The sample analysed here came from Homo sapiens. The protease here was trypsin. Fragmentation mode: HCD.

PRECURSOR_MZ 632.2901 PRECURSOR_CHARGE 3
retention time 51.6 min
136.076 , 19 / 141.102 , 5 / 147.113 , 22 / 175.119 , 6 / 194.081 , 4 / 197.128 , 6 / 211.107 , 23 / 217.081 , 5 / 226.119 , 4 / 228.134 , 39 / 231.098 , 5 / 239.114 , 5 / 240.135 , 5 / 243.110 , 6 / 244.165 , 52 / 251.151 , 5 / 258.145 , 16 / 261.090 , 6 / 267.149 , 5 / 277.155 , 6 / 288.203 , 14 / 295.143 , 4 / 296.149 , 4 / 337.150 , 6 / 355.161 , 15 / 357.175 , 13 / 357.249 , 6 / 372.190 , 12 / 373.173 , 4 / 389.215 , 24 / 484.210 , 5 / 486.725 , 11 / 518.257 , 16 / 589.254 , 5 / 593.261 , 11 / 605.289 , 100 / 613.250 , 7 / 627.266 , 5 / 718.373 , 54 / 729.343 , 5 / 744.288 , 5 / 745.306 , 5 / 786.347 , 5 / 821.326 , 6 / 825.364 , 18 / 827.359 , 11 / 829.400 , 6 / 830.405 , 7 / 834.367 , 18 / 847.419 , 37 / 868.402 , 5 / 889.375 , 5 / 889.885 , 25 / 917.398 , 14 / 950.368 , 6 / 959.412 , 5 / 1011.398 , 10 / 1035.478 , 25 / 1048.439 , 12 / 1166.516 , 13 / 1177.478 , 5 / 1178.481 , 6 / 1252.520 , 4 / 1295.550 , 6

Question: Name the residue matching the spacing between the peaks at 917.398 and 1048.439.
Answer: Peak-to-peak difference 131.041; matches methionine (M), residue mass 131.040.

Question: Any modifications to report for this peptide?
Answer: Modifications to report: none.

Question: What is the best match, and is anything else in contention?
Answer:
1) VQEDKEMGMEISENQK	very high, 99%

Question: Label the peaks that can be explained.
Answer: 147.113 [y1]; 211.107 [b2-NH3]; 217.081 [internal-SE]; 228.134 [b2]; 243.110 [internal-NQ]; 258.145 [y2-NH3]; 261.090 [internal-EM]; 355.161 [internal-EDK-H2O]; 357.175 [b3]; 372.190 [y3-NH3]; 373.173 [internal-EDK]; 389.215 [y3]; 518.257 [y4]; 589.254 [b10++]; 605.289 [y5]; 718.373 [y6]; 729.343 [b6]; 745.306 [b13-NH3++]; 825.364 [y14-H2O++]; 829.400 [y7-H2O]; 834.367 [y14++]; 847.419 [y7]; 889.885 [y15-NH3++]; 917.398 [b8]; 1035.478 [y9]; 1048.439 [b9]; 1166.516 [y10]; 1177.478 [b10]; 1178.481 [b10 isotope]; 1295.550 [y11]

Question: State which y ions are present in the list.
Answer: y1, y3, y4, y5, y6, y7, y9, y10, y11 and y14.